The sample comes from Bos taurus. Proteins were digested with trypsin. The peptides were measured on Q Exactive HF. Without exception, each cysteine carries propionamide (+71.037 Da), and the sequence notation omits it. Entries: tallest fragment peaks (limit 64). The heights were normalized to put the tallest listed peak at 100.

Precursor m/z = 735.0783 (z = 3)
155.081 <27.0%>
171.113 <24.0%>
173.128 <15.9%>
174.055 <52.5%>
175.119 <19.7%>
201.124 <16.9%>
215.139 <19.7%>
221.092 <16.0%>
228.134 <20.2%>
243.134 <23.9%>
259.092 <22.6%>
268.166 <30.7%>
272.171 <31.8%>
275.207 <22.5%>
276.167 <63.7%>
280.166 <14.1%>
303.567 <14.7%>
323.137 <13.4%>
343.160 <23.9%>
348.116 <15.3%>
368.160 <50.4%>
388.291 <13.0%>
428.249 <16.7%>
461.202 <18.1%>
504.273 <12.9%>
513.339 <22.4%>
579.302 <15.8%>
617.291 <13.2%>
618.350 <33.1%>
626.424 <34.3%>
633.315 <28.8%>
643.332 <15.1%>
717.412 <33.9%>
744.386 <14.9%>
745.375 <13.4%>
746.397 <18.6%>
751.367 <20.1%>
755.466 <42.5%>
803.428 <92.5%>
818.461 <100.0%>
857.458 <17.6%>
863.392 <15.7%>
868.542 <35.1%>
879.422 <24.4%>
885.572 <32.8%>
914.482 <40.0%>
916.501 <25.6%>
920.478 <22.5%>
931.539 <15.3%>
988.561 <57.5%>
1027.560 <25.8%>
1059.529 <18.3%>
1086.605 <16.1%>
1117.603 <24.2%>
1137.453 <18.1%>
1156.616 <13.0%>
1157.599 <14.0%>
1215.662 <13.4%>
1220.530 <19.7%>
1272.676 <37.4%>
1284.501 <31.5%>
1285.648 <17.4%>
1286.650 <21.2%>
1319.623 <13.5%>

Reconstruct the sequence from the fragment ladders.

The precursor appears at m/z 735.0783 with charge 3+; its neutral mass is 2202.213 Da.

y ions in order from the C-terminus, measured from water plus a proton (19.018):
y2 275.207: +256.189 = a mass that would fit K + K
y3 388.291: +113.084 = L/I
y5 618.350: +230.059 = a mass that would fit D + D
y6 717.412: +99.062 = V
y7 818.461: +101.049 = T
y8 931.539: +113.078 = L/I
y9 988.561: +57.022 = G
y10 1117.603: +129.042 = E
From the last y ion to the intact peptide (MH+): 1085.62 = a gap (residues unknown)

b ions in order from the N-terminus, measured from a proton (1.007):
b(n) 513.339: +512.332 = a gap (residues unknown)
b(n) 626.424: +113.085 = L/I
b(n) 755.466: +129.042 = E
b(n) 868.542: +113.076 = L/I
b(n) 1086.605: +218.063 = tentatively A + M(+15.99), or M + S, order unknown
b(n) 1215.662: +129.057 = E
b(n) 1272.676: +57.014 = G

Sequence with mass gaps: [512.332 Da]LEL[218.063 Da]EGLTV[230.059 Da]L[256.189 Da]. I and L are not distinguished.

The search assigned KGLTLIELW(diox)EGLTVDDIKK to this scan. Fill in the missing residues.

512.332 Da is KGLTL, whose residues add up to 512.332.
218.063 Da is W(diox), whose residues add up to 218.069.
230.059 Da is DD, whose residues add up to 230.054.
256.189 Da is KK, whose residues add up to 256.190.
Total: 2202.215 Da calculated, 2202.213 Da from the precursor.

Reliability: probable, 90%
Annotation: 275.207 (y2) | 388.291 (y3) | 461.202 (ELW(diox) internal) | 513.339 (b5) | 618.350 (y5) | 626.424 (b6) | 717.412 (y6) | 755.466 (b7) | 818.461 (y7) | 868.542 (b8) | 931.539 (y8) | 988.561 (y9) | 1086.605 (b9) | 1117.603 (y10) | 1215.662 (b10) | 1272.676 (b11)